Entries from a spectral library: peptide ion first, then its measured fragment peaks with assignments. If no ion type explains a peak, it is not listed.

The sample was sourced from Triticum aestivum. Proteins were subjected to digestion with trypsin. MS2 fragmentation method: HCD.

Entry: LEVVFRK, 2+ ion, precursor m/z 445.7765
• 120.081 , 89 (imm. F)
• 129.103 , 572 (y1-H2O)
• 130.087 , 280 (y1-NH3)
• 147.113 , 253 (y1)
• 171.150 , 78 (VV-CO internal)
• 199.145 , 51 (VV internal)
• 215.140 , 783 (a2)
• 243.135 , 617 (b2)
• 275.179 , 48 (y4++)
• 324.715 , 77 (y5++)
• 342.204 , 52 (b3)
• 380.230 , 102 (y6-H2O++)
• 433.258 , 76 (y3-NH3)
• 450.283 , 247 (y3)
• 502.315 , 57 (VVFR internal)
• 549.352 , 546 (y4)
• 648.421 , 999 (y5)
• 759.447 , 48 (y6-H2O)
• 777.464 , 510 (y6)
P(correct): 95%

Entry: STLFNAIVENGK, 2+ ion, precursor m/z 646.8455
• 120.081 , 732 (imm. F)
• 129.102 , 404 (y1-H2O)
• 130.087 , 204 (y1-NH3)
• 147.113 , 273 (y1)
• 158.093 , 82 (NA-CO internal)
• 161.092 , 330 (a2)
• 171.077 , 377 (b2-H2O)
• 185.129 , 91 (AI internal)
• 185.166 , 114 (IV-CO internal)
• 186.088 , 133 (NA internal)
• 187.145 , 162 (TL-CO internal)
• 189.087 , 497 (b2)
• 201.124 , 149 (VE-CO internal)
• 204.135 , 199 (y2)
• 213.160 , 71 (IV internal)
• 215.140 , 81 (TL internal)
• 229.120 , 134 (VE internal)
• 233.165 , 268 (LF-CO internal)
• 244.093 , 68 (EN internal)
• 261.161 , 103 (LF internal)
• 262.119 , 213 (FN internal)
• 284.161 , 999 (b3-H2O)
• 299.174 , 256 (NAI internal)
• 301.153 , 145 (y3-NH3)
• 302.173 , 144 (b3)
• 318.179 , 592 (y3)
• 333.158 , 258 (FNA internal)
• 375.204 , 115 (LFN internal)
• 398.242 , 96 (NAIV internal)
• 429.211 , 217 (y4-H2O)
• 430.194 , 162 (y4-NH3)
• 446.239 , 196 (LFNA internal)
• 447.220 , 550 (y4)
• 529.267 , 145 (y5-NH3)
• 546.290 , 844 (y5)
• 659.375 , 504 (y6)
• 730.413 , 499 (y7)
• 827.425 , 183 (y8-NH3)
• 844.453 , 619 (y8)
• 991.522 , 500 (y9)
• 1104.605 , 124 (y10)
P(correct): 99%

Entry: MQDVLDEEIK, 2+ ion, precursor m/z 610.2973
• 129.103 , 793 (y1-H2O)
• 130.087 , 440 (y1-NH3)
• 147.113 , 725 (y1)
• 243.081 , 372 (b2-NH3)
• 260.107 , 503 (b2)
• 260.197 , 532 (y2)
• 328.187 , 113 (DVL internal)
• 343.163 , 111 (QDV internal)
• 358.108 , 116 (b3-NH3)
• 371.232 , 154 (y3-H2O)
• 374.121 , 407 (DEE internal)
• 375.133 , 598 (b3)
• 389.240 , 185 (y3)
• 443.212 , 125 (DVLD internal)
• 487.206 , 319 (LDEE internal)
• 518.284 , 385 (y4)
• 535.773 , 185 (y9-H2O++)
• 633.312 , 537 (y5)
• 746.398 , 633 (y6)
• 845.463 , 385 (y7)
• 960.493 , 999 (y8)
• 1071.526 , 323 (y9-NH3)
• 1088.541 , 123 (y9)
P(correct): 99%

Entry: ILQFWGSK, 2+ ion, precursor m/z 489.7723
• 120.081 , 804 (imm. F)
• 129.103 , 365 (y1-H2O)
• 130.087 , 144 (y1-NH3)
• 147.113 , 271 (y1)
• 159.092 , 190 (imm. W)
• 199.181 , 999 (a2)
• 216.138 , 49 (y2-H2O)
• 227.176 , 273 (b2)
• 234.147 , 115 (y2)
• 291.167 , 253 (y3)
• 367.686 , 49 (y6-H2O++)
• 477.247 , 276 (y4)
• 624.315 , 265 (y5)
• 734.365 , 98 (y6-H2O)
• 735.348 , 259 (y6-NH3)
• 752.373 , 192 (y6)
• 865.454 , 169 (y7)
P(correct): 99%